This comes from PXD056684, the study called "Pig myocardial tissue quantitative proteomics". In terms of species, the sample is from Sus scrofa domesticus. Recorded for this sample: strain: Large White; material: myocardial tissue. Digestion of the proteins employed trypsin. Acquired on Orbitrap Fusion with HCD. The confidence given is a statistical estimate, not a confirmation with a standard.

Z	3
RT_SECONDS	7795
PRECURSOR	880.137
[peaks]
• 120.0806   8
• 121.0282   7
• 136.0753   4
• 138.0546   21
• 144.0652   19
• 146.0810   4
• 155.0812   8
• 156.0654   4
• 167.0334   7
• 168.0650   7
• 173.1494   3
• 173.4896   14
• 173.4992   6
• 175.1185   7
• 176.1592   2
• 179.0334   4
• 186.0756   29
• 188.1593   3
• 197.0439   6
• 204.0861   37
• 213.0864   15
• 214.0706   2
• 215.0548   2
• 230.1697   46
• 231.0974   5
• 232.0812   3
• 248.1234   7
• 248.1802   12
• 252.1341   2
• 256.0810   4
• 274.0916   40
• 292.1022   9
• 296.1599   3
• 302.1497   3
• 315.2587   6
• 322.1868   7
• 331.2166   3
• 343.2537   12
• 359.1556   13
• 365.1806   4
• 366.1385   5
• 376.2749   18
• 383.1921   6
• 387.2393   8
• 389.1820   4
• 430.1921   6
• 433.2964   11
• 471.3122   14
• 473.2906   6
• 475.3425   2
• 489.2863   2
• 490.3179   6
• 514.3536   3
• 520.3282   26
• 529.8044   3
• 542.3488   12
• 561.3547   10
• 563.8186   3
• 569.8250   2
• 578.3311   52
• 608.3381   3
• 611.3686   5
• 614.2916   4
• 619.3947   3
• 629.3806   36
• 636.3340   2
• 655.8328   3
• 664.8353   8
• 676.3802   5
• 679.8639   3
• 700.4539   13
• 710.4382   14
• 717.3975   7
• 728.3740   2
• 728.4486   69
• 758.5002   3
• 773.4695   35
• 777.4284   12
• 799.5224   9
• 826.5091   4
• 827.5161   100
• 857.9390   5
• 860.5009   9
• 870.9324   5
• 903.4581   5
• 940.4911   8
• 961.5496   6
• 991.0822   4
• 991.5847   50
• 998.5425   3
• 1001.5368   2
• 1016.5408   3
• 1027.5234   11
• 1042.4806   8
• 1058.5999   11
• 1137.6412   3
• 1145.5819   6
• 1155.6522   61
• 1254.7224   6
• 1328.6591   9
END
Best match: (tmt)-LQASVVPPTSPGVSGK(tmt), carrying O-linked sugar of composition HexNAc1Hex1NeuAc1 (+656.228 Da) at an undetermined site
P(correct): 90%
Runners-up: none
Neutral mass: 2637.389 Da
Ion assignments: 138.05 (HexNAc fragment), 144.07 (HexNAc fragment), 155.08 (int(PG)), 168.07 (HexNAc-2H2O), 186.08 (HexNAc-H2O), 204.09 (HexNAc), 230.17 (tag ion), 274.09 (NeuAc-H2O), 292.10 (NeuAc), 296.16 (int(PPT)), 315.26 (a1), 343.25 (b1), 366.14 (HexHexNAc), 376.27 (y1), 383.19 (int(PPTS)), 387.24 (y6^2), 433.30 (y2), 471.31 (b2), 514.35 (a3), 520.33 (y3), 529.80 (y9^2), 542.35 (b3), 578.33 (y10^2), 611.37 (b4-H2O), 619.39 (y4), 629.38 (b4), 700.45 (a5), 710.44 (b5-H2O), 728.45 (b5), 773.47 (y6), 799.52 (a6), 827.52 (b6), 860.50 (y7), 961.55 (y8), 991.58 (Y0^2), 1058.60 (y9), 1137.64 (y10-H2O), 1155.65 (y10), 1254.72 (y11)